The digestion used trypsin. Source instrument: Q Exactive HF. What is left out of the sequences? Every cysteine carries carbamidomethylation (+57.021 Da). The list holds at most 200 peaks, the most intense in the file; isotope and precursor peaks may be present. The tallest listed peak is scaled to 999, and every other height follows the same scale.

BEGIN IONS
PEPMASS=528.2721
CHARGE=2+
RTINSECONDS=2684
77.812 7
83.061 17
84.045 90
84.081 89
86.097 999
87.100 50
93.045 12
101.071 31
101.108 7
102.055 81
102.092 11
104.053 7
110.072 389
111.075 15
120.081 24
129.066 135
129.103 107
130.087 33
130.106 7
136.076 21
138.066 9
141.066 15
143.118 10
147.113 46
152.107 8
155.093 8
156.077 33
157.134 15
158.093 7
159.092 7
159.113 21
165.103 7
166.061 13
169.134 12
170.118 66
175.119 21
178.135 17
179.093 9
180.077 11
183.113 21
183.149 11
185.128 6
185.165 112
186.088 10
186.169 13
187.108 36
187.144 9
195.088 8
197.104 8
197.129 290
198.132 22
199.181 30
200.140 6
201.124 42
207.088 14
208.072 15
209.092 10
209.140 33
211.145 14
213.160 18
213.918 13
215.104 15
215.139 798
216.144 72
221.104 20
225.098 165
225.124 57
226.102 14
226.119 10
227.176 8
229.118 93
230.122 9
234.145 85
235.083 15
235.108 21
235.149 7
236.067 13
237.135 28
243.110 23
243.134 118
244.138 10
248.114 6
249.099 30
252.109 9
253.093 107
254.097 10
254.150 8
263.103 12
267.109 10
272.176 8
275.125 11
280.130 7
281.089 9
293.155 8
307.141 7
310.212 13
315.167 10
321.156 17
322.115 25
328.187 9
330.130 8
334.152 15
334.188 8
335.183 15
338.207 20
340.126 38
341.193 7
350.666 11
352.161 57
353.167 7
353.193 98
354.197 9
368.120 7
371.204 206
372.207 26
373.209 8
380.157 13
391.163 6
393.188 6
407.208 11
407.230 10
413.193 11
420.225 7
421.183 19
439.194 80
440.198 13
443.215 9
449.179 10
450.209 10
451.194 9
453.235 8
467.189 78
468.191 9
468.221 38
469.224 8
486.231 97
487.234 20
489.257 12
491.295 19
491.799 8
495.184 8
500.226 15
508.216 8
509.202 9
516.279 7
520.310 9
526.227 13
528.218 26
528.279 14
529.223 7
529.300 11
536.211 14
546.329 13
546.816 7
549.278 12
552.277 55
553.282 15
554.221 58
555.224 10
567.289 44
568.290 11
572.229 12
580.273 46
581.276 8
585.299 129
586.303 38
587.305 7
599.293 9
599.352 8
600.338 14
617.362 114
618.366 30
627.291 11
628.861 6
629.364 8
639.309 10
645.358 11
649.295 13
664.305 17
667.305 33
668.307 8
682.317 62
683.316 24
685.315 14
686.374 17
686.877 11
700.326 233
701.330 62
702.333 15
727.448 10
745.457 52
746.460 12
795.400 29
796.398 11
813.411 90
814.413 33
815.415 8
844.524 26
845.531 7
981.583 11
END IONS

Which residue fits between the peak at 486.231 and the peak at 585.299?
The observed gap, 99.068, agrees with the residue mass of valine (V), 99.068.

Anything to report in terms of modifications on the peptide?
Nope.

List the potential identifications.
EIIDVDHSK (prob. 0.99)

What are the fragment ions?
- immonium L/I, 86.097
- a2, 215.139
- immonium H, 110.072
- y6, 700.326
- y3, 371.204
- internal HS, 225.098
- y5, 585.299
- b2, 243.134
- internal DH, 253.093
- y1-H2O, 129.103
- y3-H2O, 353.193
- y4, 486.231
- internal ID, 229.118
- immonium E-H2O, 84.045
- y7, 813.411
- immonium K-NH3, 84.081
- y2, 234.145
- a1, 102.055
- internal VDHS, 439.194
- internal DVDH, 467.189
- a2 isotope, 216.144
- y6-H2O, 682.317
- y6 isotope, 701.330
- internal VDH, 352.161
- b2-H2O, 225.124
- immonium L/I isotope, 87.100
- y1, 147.113
- y5-H2O, 567.289
- internal ID-CO, 201.124
- internal DHS, 340.126
- y4-H2O, 468.221
- y5 isotope, 586.303
- internal DV-CO, 187.108
- y1-NH3, 130.087
- y7 isotope, 814.413
- internal II-CO, 199.181
- y7-H2O, 795.400
- y3 isotope, 372.207
- internal DHS-H2O, 322.115
- y6-H2O isotope, 683.316
- y4-NH3++, 235.108
- b3-H2O, 338.207
- y4 isotope, 487.234
- immonium H isotope, 111.075
- internal DV, 215.104
- y6 2nd isotope, 702.333
- internal HS-H2O, 207.088
- internal HS isotope, 226.102
- internal VDHS isotope, 440.198
- y7-H2O isotope, 796.398
- y6++, 350.666
- y5-H2O isotope, 568.290
- y7++, 407.208
- b2 isotope, 244.138
- internal DH isotope, 254.097
- y3-H2O isotope, 354.197
- internal IDVD, 443.215
- internal DVDH isotope, 468.191
- internal IDV, 328.187
- internal ID isotope, 230.122
- y7 2nd isotope, 815.415
- b4-H2O, 453.235
- internal HS-CO, 197.104
- y4-H2O isotope, 469.224
- internal II, 227.176
- y3 2nd isotope, 373.209
- y5++, 293.155
- internal DVD, 330.130
- internal VDH isotope, 353.167
- y5 2nd isotope, 587.305
- y1-H2O isotope, 130.106
- immonium K, 101.108
- y2 isotope, 235.149

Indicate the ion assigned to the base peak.
The peak at m/z 86.097 comes from immonium L/I, that is, the immonium ion of leucine or isoleucine.

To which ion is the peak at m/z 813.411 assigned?
m/z 813.411: y7, the last 7 residues (IDVDHSK), charge 1+.

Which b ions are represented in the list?
b2.

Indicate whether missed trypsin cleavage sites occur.
It has none.